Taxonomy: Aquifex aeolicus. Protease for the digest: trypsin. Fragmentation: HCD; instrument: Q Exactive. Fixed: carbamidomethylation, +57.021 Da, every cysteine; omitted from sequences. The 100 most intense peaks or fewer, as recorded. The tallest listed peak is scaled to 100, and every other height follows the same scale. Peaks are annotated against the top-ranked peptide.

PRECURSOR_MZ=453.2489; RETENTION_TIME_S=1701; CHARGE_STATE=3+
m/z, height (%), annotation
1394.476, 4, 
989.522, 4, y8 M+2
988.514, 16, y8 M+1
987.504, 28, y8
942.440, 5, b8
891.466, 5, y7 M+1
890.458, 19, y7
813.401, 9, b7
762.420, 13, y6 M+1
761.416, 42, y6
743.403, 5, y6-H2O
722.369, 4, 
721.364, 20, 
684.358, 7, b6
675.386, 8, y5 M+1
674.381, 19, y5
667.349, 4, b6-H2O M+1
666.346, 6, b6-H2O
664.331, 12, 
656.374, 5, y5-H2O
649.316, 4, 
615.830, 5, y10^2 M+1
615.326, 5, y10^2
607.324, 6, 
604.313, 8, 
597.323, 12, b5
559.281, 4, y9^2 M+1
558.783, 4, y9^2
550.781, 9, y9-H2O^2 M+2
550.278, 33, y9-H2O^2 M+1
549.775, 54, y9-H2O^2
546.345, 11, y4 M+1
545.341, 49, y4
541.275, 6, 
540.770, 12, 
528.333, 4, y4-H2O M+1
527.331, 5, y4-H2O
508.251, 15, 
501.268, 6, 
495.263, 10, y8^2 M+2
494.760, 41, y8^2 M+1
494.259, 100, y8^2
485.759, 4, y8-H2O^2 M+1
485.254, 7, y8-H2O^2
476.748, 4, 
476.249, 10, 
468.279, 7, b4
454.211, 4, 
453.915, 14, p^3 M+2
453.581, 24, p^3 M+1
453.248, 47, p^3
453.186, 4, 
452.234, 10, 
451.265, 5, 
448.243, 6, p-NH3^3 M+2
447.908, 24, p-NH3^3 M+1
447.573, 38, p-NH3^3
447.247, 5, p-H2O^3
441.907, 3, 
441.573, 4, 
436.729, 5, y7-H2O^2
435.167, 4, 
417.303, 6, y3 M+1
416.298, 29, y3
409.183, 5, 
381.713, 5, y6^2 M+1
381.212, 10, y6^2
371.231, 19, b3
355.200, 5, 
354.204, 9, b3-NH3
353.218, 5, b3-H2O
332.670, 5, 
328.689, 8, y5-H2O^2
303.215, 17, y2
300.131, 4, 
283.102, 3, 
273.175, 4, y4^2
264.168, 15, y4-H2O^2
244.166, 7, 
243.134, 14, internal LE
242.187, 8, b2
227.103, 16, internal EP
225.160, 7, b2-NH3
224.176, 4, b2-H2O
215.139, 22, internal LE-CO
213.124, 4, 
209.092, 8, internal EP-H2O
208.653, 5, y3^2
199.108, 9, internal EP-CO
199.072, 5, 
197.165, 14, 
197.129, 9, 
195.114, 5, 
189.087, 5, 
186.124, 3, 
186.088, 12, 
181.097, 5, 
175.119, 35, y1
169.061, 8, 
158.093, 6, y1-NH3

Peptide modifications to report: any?
No, none to report.

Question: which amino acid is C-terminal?
The residue is arginine (R).

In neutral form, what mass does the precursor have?
Mass (neutral) 1356.725 Da, computed as (m/z − 1.00728) × 3.

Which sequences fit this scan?
* KLEPESEELKR - 99%

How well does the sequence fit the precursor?
Compared with the calculated m/z (453.2489), the error amounts to 0.0 ppm.

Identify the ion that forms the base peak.
Ion y8^2 is the peak at m/z 494.259: the last 8 residues (PESEELKR), charge 2+.

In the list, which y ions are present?
y1, y2, y3, y4, y5, y6, y7, y8, y9 and y10.

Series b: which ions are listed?
b2, b3, b4, b5, b6, b7 and b8.